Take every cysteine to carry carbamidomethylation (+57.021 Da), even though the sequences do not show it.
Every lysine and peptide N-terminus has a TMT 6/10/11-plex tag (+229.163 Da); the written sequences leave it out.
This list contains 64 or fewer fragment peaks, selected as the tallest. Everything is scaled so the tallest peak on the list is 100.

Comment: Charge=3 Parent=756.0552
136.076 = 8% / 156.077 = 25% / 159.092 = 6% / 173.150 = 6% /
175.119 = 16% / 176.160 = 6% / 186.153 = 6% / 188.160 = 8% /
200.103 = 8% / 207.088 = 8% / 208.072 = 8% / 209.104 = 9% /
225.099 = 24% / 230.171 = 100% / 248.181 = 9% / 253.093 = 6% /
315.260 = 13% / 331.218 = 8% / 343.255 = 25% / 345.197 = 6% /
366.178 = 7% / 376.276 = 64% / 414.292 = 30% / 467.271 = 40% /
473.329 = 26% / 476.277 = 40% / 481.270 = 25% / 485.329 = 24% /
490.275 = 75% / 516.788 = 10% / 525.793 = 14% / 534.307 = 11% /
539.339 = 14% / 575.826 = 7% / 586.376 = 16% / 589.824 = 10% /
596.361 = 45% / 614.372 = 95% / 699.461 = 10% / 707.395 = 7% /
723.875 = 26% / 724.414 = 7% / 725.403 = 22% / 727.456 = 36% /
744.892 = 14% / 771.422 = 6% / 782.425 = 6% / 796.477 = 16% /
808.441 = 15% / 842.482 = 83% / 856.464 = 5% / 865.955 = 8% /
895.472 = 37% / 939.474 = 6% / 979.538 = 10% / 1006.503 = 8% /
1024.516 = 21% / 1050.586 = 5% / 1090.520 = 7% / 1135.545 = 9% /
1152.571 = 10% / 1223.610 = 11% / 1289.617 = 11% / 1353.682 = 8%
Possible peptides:
#1 LAAELN(+0.98)HAQESM(+15.99)EGYK | 0.99
Precursor mass error: +3.7 ppm; Intensity explained: 71%; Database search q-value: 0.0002
Peak identities:
  136.076 imm(Y)
  200.103 int. AQ
  209.104 int. HA
  225.099 int. N(+0.98)H-CO
  230.171 intact tag
  253.093 int. N(+0.98)H
  315.260 a1
  343.255 b1
  366.178 int. LN(+0.98)H
  376.276 y1
  414.292 b2
  481.270 b7-H2O(2+)
  485.329 b3
  490.275 b7(2+)
  516.788 b8-H2O(2+)
  525.793 b8(2+)
  539.339 y2
  586.376 a4
  589.824 b9(2+)
  596.361 y3
  614.372 b4
  699.461 a5
  707.395 y4-H2O
  725.403 y4
  727.456 b5
  808.441 y5-CH4SO
  842.482 b6
  895.472 y6-CH4SO
  979.538 b7
  1024.516 y7-CH4SO
  1050.586 b8
  1152.571 y8-CH4SO
  1223.610 y9-CH4SO

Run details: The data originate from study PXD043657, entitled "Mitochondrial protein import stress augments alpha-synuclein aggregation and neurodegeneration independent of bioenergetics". The sample was sourced from Mus musculus. Sample conditions: material: spinal cord, Triton X-100 insoluble fraction; extract: 0.5% Triton X-100 insoluble fraction. The protease used was trypsin. Acquisition was done on Orbitrap Fusion Lumos.